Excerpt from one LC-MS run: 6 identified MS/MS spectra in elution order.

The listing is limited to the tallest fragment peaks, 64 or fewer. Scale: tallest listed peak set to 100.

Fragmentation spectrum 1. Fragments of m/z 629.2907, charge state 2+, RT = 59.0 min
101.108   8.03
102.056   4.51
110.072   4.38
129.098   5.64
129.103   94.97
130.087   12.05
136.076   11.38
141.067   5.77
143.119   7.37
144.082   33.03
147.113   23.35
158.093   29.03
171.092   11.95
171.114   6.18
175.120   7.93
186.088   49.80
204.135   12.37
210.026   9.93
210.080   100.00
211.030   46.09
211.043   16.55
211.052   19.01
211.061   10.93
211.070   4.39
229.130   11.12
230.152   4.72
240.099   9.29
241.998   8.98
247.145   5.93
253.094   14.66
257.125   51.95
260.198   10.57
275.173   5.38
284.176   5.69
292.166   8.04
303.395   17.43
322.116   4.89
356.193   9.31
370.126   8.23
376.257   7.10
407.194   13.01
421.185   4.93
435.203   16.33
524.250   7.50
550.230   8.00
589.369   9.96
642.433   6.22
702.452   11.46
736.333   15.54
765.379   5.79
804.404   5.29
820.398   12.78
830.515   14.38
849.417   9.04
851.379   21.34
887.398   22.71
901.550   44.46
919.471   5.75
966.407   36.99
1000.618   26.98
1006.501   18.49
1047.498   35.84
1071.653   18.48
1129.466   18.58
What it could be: {"KYN(deam)GMIDC(cam)AGK": 0.99}
Calculated mass: 1256.5529 Da
Mass error: +11.0 ppm
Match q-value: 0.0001
Precursor neutral mass: 1256.567 Da
Residues the ladder does not order: G4-I6
Assigned peaks: 101.11 a_1 | 129.10 y_1-18 | 130.09 y_1-17 | 136.08 imm(Y) | 147.11 y_1 | 204.14 y_2 | 275.17 y_3 | 292.17 b_2 | 407.19 b_3 | 435.20 y_4 | 550.23 y_5 | 851.38 y_8 | 966.41 y_9 | 1129.47 y_10

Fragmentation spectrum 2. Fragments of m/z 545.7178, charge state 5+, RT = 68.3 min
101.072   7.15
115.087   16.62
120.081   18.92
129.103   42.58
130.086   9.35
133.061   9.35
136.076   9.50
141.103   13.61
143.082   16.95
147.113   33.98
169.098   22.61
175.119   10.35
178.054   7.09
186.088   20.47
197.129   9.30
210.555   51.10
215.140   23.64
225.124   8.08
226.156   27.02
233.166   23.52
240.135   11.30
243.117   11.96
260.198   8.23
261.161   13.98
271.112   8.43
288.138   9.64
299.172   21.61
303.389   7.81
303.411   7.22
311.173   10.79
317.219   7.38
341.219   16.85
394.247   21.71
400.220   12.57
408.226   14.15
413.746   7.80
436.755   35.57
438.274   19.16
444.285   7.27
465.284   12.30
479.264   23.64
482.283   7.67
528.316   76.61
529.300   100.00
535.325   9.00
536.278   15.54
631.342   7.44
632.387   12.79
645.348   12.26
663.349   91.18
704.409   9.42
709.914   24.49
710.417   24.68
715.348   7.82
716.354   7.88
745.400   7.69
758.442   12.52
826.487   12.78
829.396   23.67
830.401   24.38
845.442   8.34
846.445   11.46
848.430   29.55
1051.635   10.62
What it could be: {"AAPAPAAAPKPAPPPPAAGAPKPPPPPPPK via the M+1 peak": 0.90}
Calculated mass: 2722.5323 Da
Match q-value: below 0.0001
Precursor neutral mass: 2723.553 Da (M+1 peak)
Residues the ladder does not order: A7-P14, P16-A20, P21-K22
Assigned peaks: 115.09 a_2 | 129.10 y_1-18 | 130.09 y_1-17 | 143.08 b_2 | 147.11 y_1 | 226.16 y_2-18 | 240.14 b_3 | 311.17 b_4 | 341.22 y_3 | 394.25 internal APKP | 408.23 b_5 | 413.75 y_8^2 | 438.27 y_4 | 479.26 b_6 | 535.33 y_5 | 709.91 y_15^2 | 710.42 y_15^2 isotope | 758.44 y_16^2 | 826.49 y_8 | 1051.64 y_10

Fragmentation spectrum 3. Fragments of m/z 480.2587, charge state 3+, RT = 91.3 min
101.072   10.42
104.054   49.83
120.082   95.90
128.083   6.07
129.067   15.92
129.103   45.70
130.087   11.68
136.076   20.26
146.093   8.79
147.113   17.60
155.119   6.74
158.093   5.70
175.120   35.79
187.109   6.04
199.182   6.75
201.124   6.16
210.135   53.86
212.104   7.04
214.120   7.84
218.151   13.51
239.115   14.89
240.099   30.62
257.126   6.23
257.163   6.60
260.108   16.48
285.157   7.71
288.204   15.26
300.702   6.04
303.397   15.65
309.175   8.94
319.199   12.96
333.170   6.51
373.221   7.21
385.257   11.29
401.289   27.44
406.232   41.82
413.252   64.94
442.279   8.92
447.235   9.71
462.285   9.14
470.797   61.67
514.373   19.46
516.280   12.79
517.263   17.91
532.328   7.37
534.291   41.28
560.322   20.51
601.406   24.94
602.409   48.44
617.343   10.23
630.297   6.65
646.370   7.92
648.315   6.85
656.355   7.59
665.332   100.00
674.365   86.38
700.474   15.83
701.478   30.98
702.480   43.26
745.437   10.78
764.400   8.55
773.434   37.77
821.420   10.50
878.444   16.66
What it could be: {"KGGGLFGGVMQSTAK via the M+1 peak": 0.99}
Calculated mass: 1436.7446 Da
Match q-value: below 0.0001
Precursor neutral mass: 1437.754 Da (M+1 peak)
Residues the ladder does not order: K1-L5
Assigned peaks: 101.07 imm(Q) | 104.05 imm(M) | 120.08 imm(F) | 129.10 y_1-18 | 130.09 y_1-17 | 147.11 y_1 | 201.12 y_2-17 | 214.12 internal GGV | 218.15 y_2 | 260.11 internal MQ | 285.16 internal GGGL | 309.18 b_7^2 | 319.20 y_3 | 333.17 y_6^2 | 385.26 a_5 | 406.23 y_4 | 413.25 b_5 | 516.28 y_5-18 | 517.26 y_5-17 | 532.33 a_6 | 534.29 y_5 | 560.32 b_6 | 617.34 b_7 | 646.37 a_8 | 656.36 b_8-18 | 665.33 y_6 | 674.37 b_8 | 745.44 a_9 | 764.40 y_7 | 773.43 b_9 | 821.42 y_8 | 878.44 y_9

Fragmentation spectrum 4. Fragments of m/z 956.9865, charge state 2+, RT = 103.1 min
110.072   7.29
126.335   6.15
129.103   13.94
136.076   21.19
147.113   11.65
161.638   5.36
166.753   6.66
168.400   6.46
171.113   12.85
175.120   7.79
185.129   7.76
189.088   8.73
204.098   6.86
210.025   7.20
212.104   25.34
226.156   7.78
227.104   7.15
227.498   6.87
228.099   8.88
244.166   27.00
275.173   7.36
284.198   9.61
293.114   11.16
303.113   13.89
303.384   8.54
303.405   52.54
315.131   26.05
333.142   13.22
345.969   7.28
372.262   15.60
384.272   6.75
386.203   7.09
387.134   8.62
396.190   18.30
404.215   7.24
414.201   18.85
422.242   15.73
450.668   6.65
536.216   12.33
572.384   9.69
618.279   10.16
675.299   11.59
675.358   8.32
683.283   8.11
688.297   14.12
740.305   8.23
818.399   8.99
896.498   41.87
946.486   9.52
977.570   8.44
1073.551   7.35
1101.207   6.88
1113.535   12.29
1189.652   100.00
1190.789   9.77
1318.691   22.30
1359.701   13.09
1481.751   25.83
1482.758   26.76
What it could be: {"TSGSVYEPDYLESLKPK": 0.99}
Calculated mass: 1911.9466 Da
Mass error: +6.2 ppm
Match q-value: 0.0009
Precursor neutral mass: 1911.958 Da
Residues the ladder does not order: T1-S2, G3-S4, P8-D9, Y10-E12, S13-L14
Assigned peaks: 129.10 y_1-18 | 136.08 imm(Y) | 147.11 y_1 | 189.09 b_2 | 226.16 y_2-18 | 228.10 b_3-18 | 244.17 y_2 | 315.13 b_4-18 | 333.14 b_4 | 372.26 y_3 | 414.20 b_5-18 | 572.38 y_5 | 618.28 internal PDYLE | 977.57 y_8 | 1189.65 y_10 | 1318.69 y_11 | 1481.75 y_12 | 1482.76 y_12 isotope

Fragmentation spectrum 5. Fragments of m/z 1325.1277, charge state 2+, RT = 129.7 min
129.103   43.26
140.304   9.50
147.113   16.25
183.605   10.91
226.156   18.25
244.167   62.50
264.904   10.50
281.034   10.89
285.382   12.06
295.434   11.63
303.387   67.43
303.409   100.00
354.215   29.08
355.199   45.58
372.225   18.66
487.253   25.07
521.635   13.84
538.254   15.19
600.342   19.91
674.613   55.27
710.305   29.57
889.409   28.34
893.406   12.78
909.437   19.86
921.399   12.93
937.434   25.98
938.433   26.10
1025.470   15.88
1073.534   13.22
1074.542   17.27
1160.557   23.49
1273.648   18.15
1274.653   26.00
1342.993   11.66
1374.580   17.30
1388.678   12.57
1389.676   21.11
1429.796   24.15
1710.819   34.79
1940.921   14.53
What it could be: {"KFMMGDNISYADLSAIC(cam)EIDQPK via the M+3 peak": 0.95}
Calculated mass: 2645.2175 Da
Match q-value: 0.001
Precursor neutral mass: 2648.241 Da (M+3 peak)
Residues the ladder does not order: K1-M4, G5-D6, N7-I8, S9-A11, A15-I16, C17-E18
Assigned peaks: 129.10 y_1-18 | 147.11 y_1 | 226.16 y_2-18 | 244.17 y_2 | 354.22 y_3-18 | 355.20 y_3-17 | 372.23 y_3 | 487.25 y_4 | 538.25 b_4 | 600.34 y_5 | 710.31 b_6 | 889.41 y_7 | 909.44 a_8 | 937.43 b_8 | 938.43 b_8 isotope | 1073.53 y_9 | 1074.54 y_9 isotope | 1160.56 y_10 | 1273.65 y_11 | 1274.65 y_11 isotope | 1388.68 y_12 | 1389.68 y_12 isotope

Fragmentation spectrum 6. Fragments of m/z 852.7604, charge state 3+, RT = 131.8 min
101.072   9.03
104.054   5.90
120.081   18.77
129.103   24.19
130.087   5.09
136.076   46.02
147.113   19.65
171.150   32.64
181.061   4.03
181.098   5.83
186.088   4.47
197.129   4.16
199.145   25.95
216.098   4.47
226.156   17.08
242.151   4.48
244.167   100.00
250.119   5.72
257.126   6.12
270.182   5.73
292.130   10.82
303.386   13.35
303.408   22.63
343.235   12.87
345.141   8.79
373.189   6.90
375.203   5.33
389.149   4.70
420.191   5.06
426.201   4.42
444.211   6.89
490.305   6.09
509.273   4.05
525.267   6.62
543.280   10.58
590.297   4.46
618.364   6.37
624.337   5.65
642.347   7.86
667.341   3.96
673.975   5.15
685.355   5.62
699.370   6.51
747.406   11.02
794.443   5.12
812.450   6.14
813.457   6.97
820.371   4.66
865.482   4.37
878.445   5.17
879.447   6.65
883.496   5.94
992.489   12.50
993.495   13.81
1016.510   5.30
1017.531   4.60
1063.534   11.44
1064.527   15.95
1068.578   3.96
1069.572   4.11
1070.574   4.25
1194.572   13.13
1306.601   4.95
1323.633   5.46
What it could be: {"VVAGTDVGIAANYQMANMEQFVPK via the M+3 peak": 0.85, "VVAGTDVGIAAN(deam)YQMANMEQFVPK via the M+2 peak": 0.05}
Calculated mass: 2552.2403 Da
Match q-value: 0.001
Precursor neutral mass: 2555.259 Da (M+3 peak)
Residues the ladder does not order: G4-D6, A11-N12, Y13-Q14
Assigned peaks, assuming the first: 101.07 imm(Q) | 104.05 imm(M) | 120.08 imm(F) | 129.10 y_1-18 | 130.09 y_1-17 | 136.08 imm(Y) | 147.11 y_1 | 171.15 a_2 | 186.09 internal AN | 197.13 internal VP | 199.15 b_2 | 226.16 y_2-18 | 242.15 internal GIA | 244.17 y_2 | 257.13 internal AAN | 270.18 b_3 | 292.13 internal YQ | 343.24 y_3 | 345.14 internal AGTD | 375.20 internal QFV | 389.15 internal MEQ | 420.19 internal AANY | 490.31 y_4 | 525.27 b_6-18 | 543.28 b_6 | 618.36 y_5 | 624.34 b_7-18 | 642.35 b_7 | 699.37 b_8 | 747.41 y_6 | 794.44 b_9-18 | 812.45 b_9 | 813.46 b_9 isotope | 865.48 b_10-18 | 878.45 y_7 | 879.45 y_7 isotope | 883.50 b_10 | 992.49 y_8 | 993.50 y_8 isotope | 1063.53 y_9 | 1068.58 b_12 | 1069.57 b_12 isotope | 1070.57 b_12 2nd isotope | 1194.57 y_10

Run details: Sample: Drosophila melanogaster. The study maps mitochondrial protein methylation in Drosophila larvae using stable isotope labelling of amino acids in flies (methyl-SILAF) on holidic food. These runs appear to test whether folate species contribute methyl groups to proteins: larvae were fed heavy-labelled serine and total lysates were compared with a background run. Protease: trypsin. MS2 fragmentation method: HCD.